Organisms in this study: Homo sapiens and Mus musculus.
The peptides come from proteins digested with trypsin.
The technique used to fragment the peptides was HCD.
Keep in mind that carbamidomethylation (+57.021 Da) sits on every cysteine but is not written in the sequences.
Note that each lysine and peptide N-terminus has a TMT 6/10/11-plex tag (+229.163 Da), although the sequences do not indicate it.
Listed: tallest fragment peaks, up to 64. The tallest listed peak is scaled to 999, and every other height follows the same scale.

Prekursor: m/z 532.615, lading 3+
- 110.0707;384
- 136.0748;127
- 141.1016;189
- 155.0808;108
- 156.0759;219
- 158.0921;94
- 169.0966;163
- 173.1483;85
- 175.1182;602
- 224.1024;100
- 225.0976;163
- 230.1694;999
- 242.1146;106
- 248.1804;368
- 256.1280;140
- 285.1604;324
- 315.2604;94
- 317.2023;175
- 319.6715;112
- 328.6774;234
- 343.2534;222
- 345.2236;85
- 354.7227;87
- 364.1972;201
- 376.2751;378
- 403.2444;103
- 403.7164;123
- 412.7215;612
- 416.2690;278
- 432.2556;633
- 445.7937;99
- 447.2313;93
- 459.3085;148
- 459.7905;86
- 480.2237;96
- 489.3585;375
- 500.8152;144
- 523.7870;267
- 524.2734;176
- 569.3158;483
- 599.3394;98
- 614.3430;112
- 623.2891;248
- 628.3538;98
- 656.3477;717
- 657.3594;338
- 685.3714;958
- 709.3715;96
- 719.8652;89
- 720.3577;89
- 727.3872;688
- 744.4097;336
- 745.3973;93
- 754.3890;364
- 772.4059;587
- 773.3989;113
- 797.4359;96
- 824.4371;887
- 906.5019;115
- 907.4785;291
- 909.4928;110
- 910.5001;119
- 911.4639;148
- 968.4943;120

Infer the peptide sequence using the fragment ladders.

A neutral mass of 1594.823 Da follows from the precursor at m/z 532.615 with charge 3+.

With water plus a proton (19.018) as the starting point, the y ladder from the C-terminus reads:
y1 175.1182: +156.1004 = R
y3 345.2236: +170.1054 = a gap consistent with A + V, or G + L/I
y4 432.2556: +87.0320 = S
y5 569.3158: +137.0602 = H
y6 656.3477: +87.0319 = S
y7 727.3872: +71.0395 = A
y8 824.4371: +97.0499 = P
y9 911.4639: +87.0268 = S
y10 968.4943: +57.0304 = G
From the end of the y ladder to the whole peptide (MH+): 627.34 = a gap (residues unknown)

Series: b; read from: N-terminus; start: a proton (1.007):
b1 317.2023: +316.1950 = S with the terminal +229.16
b2 416.2690: +99.0667 = V
b4 628.3538: +212.0848 = a gap consistent with D + P
b5 685.3714: +57.0176 = G
b6 772.4059: +87.0345 = S

These singly charged ions give only part of the sequence: SV<gap 212.0848>GSPASHS<gap 170.1054>R.

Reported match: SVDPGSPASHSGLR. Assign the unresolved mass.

212.0848 Da is DP, whose residues add up to 212.080.
170.1054 Da is GL, whose residues add up to 170.106.
Total: 1594.827 Da calculated, 1594.823 Da from the precursor.

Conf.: 99%
Fragment annotation:
- 110.0707: H immonium
- 141.1016: PA-CO internal
- 155.0808: PG internal
- 158.0921: y1-NH3
- 169.0966: PA internal
- 175.1182: y1
- 224.1024: PGS-H2O internal
- 225.0976: SH internal
- 230.1694: cleaved tag
- 242.1146: PGS internal
- 256.1280: SPA internal
- 285.1604: y5²⁺
- 317.2023: b1
- 319.6715: y6-H2O²⁺
- 328.6774: y6²⁺
- 345.2236: y3
- 364.1972: y7²⁺
- 403.7164: y8-H2O²⁺
- 412.7215: y8²⁺
- 416.2690: b2
- 432.2556: y4
- 447.2313: y9-H2O²⁺
- 480.2237: PASHS internal
- 524.2734: y11-H2O²⁺
- 569.3158: y5
- 628.3538: b4
- 656.3477: y6
- 685.3714: b5
- 709.3715: y7-H2O
- 727.3872: y7
- 744.4097: a6
- 754.3890: b6-H2O
- 772.4059: b6
- 824.4371: y8
- 911.4639: y9
- 968.4943: y10